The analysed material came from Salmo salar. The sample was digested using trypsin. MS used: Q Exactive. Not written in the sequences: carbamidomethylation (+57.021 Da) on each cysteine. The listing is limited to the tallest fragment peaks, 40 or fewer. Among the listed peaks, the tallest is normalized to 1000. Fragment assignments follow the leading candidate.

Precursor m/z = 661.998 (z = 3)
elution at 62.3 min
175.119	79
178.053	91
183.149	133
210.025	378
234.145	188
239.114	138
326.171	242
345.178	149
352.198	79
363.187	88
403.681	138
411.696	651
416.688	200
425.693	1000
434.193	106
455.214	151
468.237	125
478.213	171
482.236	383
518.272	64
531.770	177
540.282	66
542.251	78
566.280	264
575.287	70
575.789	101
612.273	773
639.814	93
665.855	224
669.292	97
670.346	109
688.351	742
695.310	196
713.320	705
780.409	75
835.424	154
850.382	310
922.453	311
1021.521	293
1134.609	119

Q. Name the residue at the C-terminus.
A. Lysine (K).

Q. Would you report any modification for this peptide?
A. No, nothing to report.

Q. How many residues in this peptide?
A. Its length is 17 residues.

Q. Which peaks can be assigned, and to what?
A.
- 425.69: b(7)^2
- 612.27: b(5)
- 688.35: y(6)
- 713.32: b(6)
- 482.24: b(8)^2
- 922.45: y(8)
- 850.38: b(7)
- 1021.52: y(9)
- 566.28: b(10)-H2O^2
- 326.17: internal PLD
- 416.69: b(7)-H2O^2
- 695.31: b(6)-H2O
- 234.15: y(2)
- 531.77: b(9)^2
- 478.21: y(4)
- 835.42: y(7)
- 455.21: internal PLDE
- 345.18: y(3)-H2O
- 239.11: internal TH
- 1134.61: y(10)
- 670.35: y(6)-H2O
- 639.81: b(11)-H2O^2
- 363.19: y(3)
- 352.20: internal THL
- 575.29: b(10)^2

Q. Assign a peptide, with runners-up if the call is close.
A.
1) RNPEDTHLVSFPLDESK	99%

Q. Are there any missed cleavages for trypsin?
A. 1 (after R1).

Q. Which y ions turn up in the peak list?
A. y2, y3, y4, y6, y7, y8, y9 and y10.